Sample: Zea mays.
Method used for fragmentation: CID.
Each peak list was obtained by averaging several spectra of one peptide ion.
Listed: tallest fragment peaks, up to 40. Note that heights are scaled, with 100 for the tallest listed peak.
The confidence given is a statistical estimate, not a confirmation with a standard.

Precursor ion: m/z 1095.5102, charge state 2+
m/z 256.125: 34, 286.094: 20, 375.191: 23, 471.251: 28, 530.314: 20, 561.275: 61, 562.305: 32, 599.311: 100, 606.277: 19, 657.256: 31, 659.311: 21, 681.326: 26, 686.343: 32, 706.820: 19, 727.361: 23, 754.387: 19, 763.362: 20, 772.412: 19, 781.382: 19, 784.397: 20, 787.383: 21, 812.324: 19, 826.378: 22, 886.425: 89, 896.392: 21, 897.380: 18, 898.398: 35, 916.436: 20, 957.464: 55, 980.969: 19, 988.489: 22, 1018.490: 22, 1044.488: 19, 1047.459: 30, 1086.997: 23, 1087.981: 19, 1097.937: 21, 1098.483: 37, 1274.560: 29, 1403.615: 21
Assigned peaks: 375.191: y3, 471.251: b6, 561.275: y4, 599.311: b8, 686.343: b9, 787.383: b10, 886.425: y7, 898.398: b11-H2O, 916.436: b11, 957.464: y8, 980.969: y19++, 1047.459: b12, 1086.997: prec-NH3++, 1274.560: y11, 1403.615: y12
Suggested sequence: ASAAVAGASTEMADAPLDWAER
Confidence: secure, 99%
Mods: none; Molecular formula: C92H144N26O34S; Calculated mass: 2189.0059 Da